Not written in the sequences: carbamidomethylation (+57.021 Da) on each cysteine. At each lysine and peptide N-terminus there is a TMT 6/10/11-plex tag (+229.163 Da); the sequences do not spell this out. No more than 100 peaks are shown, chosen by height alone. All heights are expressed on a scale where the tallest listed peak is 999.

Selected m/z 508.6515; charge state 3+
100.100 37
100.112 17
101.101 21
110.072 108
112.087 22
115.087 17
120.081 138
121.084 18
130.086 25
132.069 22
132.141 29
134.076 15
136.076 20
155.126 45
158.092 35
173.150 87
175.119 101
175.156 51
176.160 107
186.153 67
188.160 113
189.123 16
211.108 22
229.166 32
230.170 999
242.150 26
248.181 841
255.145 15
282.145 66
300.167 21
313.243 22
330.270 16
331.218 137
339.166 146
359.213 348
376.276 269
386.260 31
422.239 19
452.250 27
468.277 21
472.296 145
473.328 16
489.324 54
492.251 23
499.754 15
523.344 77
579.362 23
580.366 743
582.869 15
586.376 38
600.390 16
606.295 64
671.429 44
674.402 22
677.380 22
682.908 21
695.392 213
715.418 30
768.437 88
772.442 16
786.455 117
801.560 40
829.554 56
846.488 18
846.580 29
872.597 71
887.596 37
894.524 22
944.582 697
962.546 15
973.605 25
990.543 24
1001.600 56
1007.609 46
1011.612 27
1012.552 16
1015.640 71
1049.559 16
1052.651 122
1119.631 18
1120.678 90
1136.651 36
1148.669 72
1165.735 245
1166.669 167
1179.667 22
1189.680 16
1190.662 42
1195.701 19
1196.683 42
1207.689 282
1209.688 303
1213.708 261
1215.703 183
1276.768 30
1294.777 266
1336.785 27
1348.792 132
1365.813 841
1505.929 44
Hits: {"ELKDGFK": "99%"}
Mods: only the fixed ones | Chemical formula: C62[13C]12H121N12[15N]3O18 | Calculated monoisotopic mass: 1522.9328 Da | Precursor mass error: -0.1 ppm | Explained intensity: 43% | Backbone bonds with an ion: 6 of 6 | Protein match: Tyrosine--tRNA ligase (tyrS, Q99TD5) | Protein's organism: Staphylococcus aureus | Measured neutral mass: 1522.933 Da | Residues whose order the peaks leave open: none
Interpreted peaks: y1 = 376.276, y2 = 523.344, y3 = 580.366, y4 = 695.392, y5 = 1052.651, y6 = 1165.735, b1 = 359.213, b2 = 472.296, b3 = 829.554, b4 = 944.582, b5 = 1001.600, b6 = 1148.669, y4-H2O = 677.380, a1 = 331.218, a3 = 801.560, a5 = 973.605, a6 = 1120.678, internal LKD = 586.376, F immonium = 120.081, cleaved tag = 230.170, F immonium M+1 = 121.084

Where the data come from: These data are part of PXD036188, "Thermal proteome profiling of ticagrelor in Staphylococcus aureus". Origin (species): Staphylococcus aureus. The sample: tmt mix: ticagrelor doses and temperatures (2D thermal proteome profiling). Digest: trypsin. Mass spectrometer: Q Exactive.